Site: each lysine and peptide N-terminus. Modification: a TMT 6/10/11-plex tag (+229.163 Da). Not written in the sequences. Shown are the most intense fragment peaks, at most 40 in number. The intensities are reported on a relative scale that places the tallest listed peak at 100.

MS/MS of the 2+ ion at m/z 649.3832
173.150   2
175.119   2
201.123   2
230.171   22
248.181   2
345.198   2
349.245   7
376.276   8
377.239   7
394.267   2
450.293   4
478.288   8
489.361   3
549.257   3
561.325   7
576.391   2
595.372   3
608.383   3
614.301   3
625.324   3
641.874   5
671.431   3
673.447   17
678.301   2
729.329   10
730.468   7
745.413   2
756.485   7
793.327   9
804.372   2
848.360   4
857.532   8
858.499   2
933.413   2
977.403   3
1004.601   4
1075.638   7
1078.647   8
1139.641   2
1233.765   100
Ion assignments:
230.171 cleaved tag
349.245 a1
376.276 y1
377.239 b1
450.293 a2
478.288 b2
489.361 y2
561.325 b3-CH4SO
576.391 y3
625.324 b3
673.447 y4
745.413 b5-CH4SO
756.485 y5-CH4SO
857.532 y6-CH4SO
858.499 b6-CH4SO
Putative peptide: FTM[Oxidation]PSLK
Reliability: 99%
Modified residues: oxidation on M3 | Chemical formula: C54[13C]8H102N10[15N]2O15S | Calculated mass: 1296.7517 Da | Error: +0.1 ppm | Bond coverage: 6 of 6 | Observed mass: 1296.752 Da

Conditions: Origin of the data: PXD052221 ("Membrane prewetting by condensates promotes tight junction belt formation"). The sample derives from Canis lupus familiaris. Recorded for this sample: strain: MDCK-II. enzyme=trypsin. Mass spectrometer used: Orbitrap Fusion Lumos.